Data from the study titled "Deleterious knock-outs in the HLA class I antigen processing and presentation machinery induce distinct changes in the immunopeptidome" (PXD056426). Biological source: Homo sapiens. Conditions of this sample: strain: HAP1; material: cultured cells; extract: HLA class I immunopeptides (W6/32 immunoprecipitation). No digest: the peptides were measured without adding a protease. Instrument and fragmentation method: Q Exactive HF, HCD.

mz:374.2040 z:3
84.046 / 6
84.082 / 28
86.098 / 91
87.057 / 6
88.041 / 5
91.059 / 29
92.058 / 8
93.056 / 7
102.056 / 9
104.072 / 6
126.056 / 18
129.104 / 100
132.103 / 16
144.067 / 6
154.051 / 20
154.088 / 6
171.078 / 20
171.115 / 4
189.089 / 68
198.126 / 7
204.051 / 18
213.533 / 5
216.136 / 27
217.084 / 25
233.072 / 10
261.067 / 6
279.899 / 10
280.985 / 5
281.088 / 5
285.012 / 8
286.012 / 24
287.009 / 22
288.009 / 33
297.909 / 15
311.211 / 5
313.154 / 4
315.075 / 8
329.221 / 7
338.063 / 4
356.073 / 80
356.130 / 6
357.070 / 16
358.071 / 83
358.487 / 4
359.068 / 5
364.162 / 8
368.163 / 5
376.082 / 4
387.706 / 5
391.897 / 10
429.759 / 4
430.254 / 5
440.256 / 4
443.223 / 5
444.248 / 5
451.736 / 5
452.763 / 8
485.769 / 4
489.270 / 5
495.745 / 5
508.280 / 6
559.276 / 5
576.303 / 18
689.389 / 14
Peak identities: 132.10 = y1 +L, 489.27 = y4 +KDN, 576.30 = y5 +S, 689.39 = y6 +L, 452.76 = y8^2 +SK, 217.08 = b2 +SE, 559.28 = y5-17, 444.25 = y8-17^2, 508.28 = y9-18^2, 189.09 = a2, 311.21 = int. SKL-18, 329.22 = int. SKL, 84.05 = E-18 immonium, 84.08 = K-17 immonium, 86.10 = L/I immonium, 87.06 = N immonium, 88.04 = D immonium, 102.06 = E immonium
Proposed peptides: {"SESKLSKDNL": 0.99}
Modifications: none | Chemical formula: C46H81N13O19 | Monoisotopic mass: 1119.5772 Da | Precursor error: +11.6 ppm | Matched intensity: 32% | Protein's organism: Homo sapiens | Neutral mass: 1119.590 Da | Residues the ladder does not order: S1-E2, S3-K4, K7-N9